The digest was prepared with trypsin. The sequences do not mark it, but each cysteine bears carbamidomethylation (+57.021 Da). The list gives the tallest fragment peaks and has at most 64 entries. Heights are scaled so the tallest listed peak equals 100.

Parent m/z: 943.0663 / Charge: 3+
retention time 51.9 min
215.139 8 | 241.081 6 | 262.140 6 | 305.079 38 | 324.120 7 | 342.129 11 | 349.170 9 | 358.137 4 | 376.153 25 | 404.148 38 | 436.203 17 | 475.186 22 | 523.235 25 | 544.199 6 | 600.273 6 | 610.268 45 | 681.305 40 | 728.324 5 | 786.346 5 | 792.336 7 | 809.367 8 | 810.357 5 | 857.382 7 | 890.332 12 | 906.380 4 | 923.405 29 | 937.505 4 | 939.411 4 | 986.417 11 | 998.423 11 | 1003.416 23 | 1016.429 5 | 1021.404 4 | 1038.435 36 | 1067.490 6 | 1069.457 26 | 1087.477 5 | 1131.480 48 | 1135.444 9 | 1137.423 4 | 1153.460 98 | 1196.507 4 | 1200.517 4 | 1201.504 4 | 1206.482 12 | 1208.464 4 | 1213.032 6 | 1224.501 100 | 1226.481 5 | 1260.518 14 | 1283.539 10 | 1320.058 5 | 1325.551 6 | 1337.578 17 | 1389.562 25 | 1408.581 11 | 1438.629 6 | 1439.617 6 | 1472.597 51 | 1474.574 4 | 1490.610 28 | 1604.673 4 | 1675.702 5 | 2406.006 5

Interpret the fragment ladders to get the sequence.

The precursor m/z of 943.0663 at charge 3+ translates to a neutral mass of 2826.177 Da.

Stepping through the y ions from the C-terminus, beginning from water plus a proton (19.018):
y2 262.140: +243.122 = a mass that would fit D + K, or R + S
y3 349.170: +87.030 = S
y4 436.203: +87.033 = S
y5 523.235: +87.032 = S
y6 610.268: +87.033 = S
y7 681.305: +71.037 = A
y8 809.367: +128.062 = Q
y9 923.405: +114.038 = N
y10 1038.435: +115.030 = D
y11 1153.460: +115.025 = D
y12 1224.501: +71.041 = A
y13 1337.578: +113.077 = L/I
y14 1438.629: +101.051 = T
MH+ - last y ion: 1388.56 = an unread stretch

The b ladder begins at 1.007 (a proton) and is read from the N-terminus:
b 305.079: +304.072 = an unread stretch
b 404.148: +99.069 = V
b 475.186: +71.038 = A
b 890.332: +415.146 = an unread stretch
b 1003.416: +113.084 = L/I
b 1131.480: +128.064 = Q
b 1260.518: +129.038 = E
b 1389.562: +129.044 = E
b 1490.610: +101.048 = T

Together the steps give [gap 304.072]VA[gap 415.146]LQEETLADDNQASSSS[gap 243.122], with each open stretch written as its mass. Mass does not tell L from I, so L stands for either.

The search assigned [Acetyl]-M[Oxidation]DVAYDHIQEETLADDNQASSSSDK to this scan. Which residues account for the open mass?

[Acetyl]-M[Oxidation]D weighs 304.073, for the gap of 304.072.
YDH weighs 415.149, for the gap of 415.146.
DK weighs 243.122, for the gap of 243.122.
Its calculated mass is 2826.177 Da, and the precursor gives 2826.177.

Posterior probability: 99%
Annotated peaks:
262.140  y2
349.170  y3
436.203  y4
523.235  y5
610.268  y6
681.305  y7
809.367  y8
923.405  y9
1038.435  y10
1153.460  y11
1224.501  y12
1337.578  y13
1438.629  y14
305.079  b2
404.148  b3
475.186  b4
890.332  b7
1003.416  b8
1131.480  b9
1260.518  b10
1389.562  b11
1490.610  b12
1196.507  b21++
1283.539  b23++
792.336  y8-NH3
906.380  y9-NH3
1021.404  y10-NH3
1135.444  y11-H2O
1206.482  y12-H2O
241.081  b2-CH4SO
1472.597  b12-H2O
376.153  a3
215.139  internal-TL
358.137  internal-DNQ